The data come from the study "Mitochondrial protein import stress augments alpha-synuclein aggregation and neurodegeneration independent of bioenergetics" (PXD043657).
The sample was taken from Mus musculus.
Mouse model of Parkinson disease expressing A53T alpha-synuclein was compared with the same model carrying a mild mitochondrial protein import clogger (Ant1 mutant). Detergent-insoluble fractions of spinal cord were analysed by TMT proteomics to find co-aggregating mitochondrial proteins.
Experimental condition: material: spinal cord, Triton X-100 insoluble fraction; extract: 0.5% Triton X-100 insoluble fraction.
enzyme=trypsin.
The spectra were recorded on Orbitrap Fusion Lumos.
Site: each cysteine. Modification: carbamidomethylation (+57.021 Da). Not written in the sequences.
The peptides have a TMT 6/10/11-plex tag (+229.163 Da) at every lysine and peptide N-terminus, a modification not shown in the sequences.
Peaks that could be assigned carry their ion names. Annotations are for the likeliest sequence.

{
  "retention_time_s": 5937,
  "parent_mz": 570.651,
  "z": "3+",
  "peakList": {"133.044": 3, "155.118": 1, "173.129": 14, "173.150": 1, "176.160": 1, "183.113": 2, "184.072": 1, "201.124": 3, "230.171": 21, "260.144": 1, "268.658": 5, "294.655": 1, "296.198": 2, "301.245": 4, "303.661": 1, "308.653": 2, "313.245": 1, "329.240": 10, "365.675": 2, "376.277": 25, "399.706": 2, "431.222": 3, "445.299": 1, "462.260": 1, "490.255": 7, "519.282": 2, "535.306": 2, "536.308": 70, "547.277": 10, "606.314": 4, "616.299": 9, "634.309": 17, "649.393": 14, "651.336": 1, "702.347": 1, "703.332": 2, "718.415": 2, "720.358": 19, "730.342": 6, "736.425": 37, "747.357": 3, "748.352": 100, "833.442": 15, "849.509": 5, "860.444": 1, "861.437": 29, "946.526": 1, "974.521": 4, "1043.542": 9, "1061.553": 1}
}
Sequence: unidentified